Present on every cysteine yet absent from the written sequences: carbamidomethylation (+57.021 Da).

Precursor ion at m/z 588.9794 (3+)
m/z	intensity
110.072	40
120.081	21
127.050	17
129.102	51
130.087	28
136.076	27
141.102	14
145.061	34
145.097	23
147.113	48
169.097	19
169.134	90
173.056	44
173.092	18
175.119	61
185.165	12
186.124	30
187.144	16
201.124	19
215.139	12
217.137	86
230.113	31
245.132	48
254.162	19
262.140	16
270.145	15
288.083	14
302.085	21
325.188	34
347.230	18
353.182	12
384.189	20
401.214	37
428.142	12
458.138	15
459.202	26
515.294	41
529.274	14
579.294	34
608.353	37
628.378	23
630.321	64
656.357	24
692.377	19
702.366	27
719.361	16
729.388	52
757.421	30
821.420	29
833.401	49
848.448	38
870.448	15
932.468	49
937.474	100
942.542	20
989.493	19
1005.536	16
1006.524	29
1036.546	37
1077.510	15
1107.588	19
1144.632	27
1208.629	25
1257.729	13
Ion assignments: y1 175.119, b2 254.162, y3-NH3 384.189, y3 401.214, y4 529.274, y10++ 579.294, b6 608.353, y5 630.321, y6 729.388, b9 937.474, b10 1036.546
Top hit: PRPGTVVDDVVTQPER, 99%
Monoisotopic mass: 1763.9166 Da; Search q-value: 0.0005; Protein match: Piwi-like protein Siwi (LOC118265711, A0A2H1VJ96); Species: Spodoptera frugiperda; Neutral mass: 1763.916 Da; Residues whose order the peaks leave open: P1-R2, P3-V6, V7-D9, P14-E15

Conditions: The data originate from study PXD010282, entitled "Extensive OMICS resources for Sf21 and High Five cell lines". The study's record names Spodoptera frugiperda and Trichoplusia ni. Conditions of this sample: strain: Sf21; material: cells; extract: tryptic peptides, high pH reversed-phase prefractionated; method: MaxQuant Andromeda peak list, HCD FTMS. Proteolysis was carried out with trypsin. Note that fragments of known charge are reported as if singly charged.